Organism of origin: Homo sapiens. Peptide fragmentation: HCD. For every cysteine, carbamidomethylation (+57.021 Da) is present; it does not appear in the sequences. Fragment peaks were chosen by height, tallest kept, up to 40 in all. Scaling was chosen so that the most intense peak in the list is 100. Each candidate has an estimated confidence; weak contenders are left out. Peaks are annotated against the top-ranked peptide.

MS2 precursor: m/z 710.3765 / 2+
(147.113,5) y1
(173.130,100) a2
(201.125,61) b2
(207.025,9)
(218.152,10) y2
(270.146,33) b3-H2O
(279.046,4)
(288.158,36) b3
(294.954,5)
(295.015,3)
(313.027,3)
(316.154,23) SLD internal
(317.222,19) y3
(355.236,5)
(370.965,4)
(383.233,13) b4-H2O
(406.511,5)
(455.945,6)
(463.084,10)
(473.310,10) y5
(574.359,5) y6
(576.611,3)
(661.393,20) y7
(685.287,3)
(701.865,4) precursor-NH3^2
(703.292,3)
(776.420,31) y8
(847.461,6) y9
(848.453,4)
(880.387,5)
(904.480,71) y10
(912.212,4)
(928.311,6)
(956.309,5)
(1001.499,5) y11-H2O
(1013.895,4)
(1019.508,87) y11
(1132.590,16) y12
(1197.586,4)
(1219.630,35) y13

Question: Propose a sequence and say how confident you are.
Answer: SLSLDGADSTGVVAK [99%]

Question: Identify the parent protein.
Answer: Transcription intermediary factor 1-beta (TRIM28, Q13263), residues 681 to 695.

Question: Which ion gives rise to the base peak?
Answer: mz=173.130; ion=a2; description=the first 2 residues (SL), charge 1+, minus CO